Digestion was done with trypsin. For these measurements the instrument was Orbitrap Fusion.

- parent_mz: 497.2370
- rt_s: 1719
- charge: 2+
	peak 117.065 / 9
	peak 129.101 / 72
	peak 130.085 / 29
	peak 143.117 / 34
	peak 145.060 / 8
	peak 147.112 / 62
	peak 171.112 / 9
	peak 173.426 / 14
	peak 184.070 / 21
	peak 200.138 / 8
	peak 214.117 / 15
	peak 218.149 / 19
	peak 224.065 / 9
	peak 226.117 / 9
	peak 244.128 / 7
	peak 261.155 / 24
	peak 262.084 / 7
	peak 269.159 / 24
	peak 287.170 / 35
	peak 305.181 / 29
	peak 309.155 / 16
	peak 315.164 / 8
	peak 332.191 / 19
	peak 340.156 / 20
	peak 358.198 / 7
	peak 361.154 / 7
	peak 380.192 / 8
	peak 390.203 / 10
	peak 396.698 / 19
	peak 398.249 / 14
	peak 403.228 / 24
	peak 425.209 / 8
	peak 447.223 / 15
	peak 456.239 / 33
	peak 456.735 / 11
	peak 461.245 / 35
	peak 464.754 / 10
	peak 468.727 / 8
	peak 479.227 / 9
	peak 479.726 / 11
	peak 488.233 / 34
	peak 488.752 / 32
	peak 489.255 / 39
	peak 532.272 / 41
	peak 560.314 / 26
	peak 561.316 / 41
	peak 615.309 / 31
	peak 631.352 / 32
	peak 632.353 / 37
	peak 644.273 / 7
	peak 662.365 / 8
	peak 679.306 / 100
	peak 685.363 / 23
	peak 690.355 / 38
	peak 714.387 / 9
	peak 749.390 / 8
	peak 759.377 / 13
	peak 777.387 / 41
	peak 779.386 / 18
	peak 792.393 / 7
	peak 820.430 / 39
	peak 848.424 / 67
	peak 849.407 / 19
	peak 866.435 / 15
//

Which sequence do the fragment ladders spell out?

A neutral mass of 992.459 Da follows from the precursor at m/z 497.2370 with charge 2+.

Beginning at water plus a proton (19.018), read the y ions from the C-terminus:
y1 147.112: +128.094 = K
y2 261.155: +114.043 = N
y3 332.191: +71.036 = A
y4 403.228: +71.037 = A
y5 532.272: +129.044 = E
y6 679.306: +147.034 = M(+15.99)
y7 792.393: +113.087 = L/I
y8 849.407: +57.014 = G
Delta mass, final y ion to intact peptide (MH+): 144.06 = a gap that fits G + S (order open)

Reading from the N-terminal end, the b series starts at a proton (1.007):
b2 145.060: +144.053 = a gap that fits G + S (order open)
b4 315.164: +170.104 = a gap that fits A + V, or G + L/I (order open)

Putting the steps together: <gap 144.053>GLM[Oxidation]EAANK. This is not a full sequence. L stands for leucine or isoleucine, which have the same mass.

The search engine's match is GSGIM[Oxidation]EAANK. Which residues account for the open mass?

144.053 Da is GS, whose residues add up to 144.053.
The whole peptide comes to 992.460 Da, against 992.459 measured.

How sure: 99%
Interpreted peaks: 117.065 = a2, 129.101 = y1-H2O, 130.085 = y1-NH3, 145.060 = b2, 147.112 = y1, 184.070 = b3-H2O, 244.128 = y2-NH3, 261.155 = y2, 287.170 = a4, 315.164 = b4, 332.191 = y3, 340.156 = y6++, 396.698 = y7++, 403.228 = y4, 425.209 = y8++, 468.727 = y9++, 488.233 = precursor-H2O++, 532.272 = y5, 615.309 = y6-CH4SO, 644.273 = b7-H2O, 679.306 = y6, 792.393 = y7, 849.407 = y8
Apparently also in the isolation window: RLQYESAK (2+, m/z 497.77): 218.149 = y2, 305.181 = y3, 398.249 = b3, 561.316 = b4, 690.355 = b5, 777.387 = b6, 848.424 = b7